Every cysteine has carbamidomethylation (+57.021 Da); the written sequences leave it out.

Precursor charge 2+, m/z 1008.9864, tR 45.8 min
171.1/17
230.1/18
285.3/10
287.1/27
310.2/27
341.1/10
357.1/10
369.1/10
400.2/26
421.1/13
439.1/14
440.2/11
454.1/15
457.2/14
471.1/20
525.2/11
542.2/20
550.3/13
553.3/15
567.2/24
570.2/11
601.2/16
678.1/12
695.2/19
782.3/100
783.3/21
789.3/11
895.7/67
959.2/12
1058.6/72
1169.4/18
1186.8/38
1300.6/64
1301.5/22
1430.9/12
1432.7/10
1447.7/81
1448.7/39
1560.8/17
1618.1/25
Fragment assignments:
310.2: y2 +YK
567.2: y4 +QE
695.2: y5 +Q
782.3: y6 +S
895.7: y7 +I
1058.6: y8 +Y
1186.8: y9 +Q
1300.6: y10 +N
1447.7: y11 +F
1560.8: y12 +L
1618.1: y13 +G
171.1: b2 +AV
285.3: b3 +N
400.2: b4 +D
457.2: b5 +G
570.2: b6 +L
421.1: y3-H2O
550.3: y4-NH3
1169.4: y9-NH3
553.3: b6-NH3
1432.7: b13-H2O
542.2: a6
439.1: y3 or b5-H2O
783.3: y6 isotope
1301.5: y10 isotope
1448.7: y11 isotope
Matches:
* AVNDGLFNQYISQQEYK | 0.99
Molecular formula: C90H133N23O30; Precursor error: -0.3 ppm; Share of listed intensity explained: 80%; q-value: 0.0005; Protein match: Muskelin (MKLN1, Q9UL63); Position in protein: 232-248; Taxon: Homo sapiens; Measured neutral mass: 2015.958 Da; Residues whose order the peaks leave open: A1-V2, Q14-E15, Y16-K17

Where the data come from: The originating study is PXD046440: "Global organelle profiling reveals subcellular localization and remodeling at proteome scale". Organisms in this study: Homo sapiens and Human coronavirus OC43. Conditions of this sample: strain: HEK293; material: cells. Digestion enzyme: trypsin. Fragmentation by HCD; spectra measured on Orbitrap Fusion Lumos. Low-resolution MS/MS; allow 0.5 m/z on fragment masses.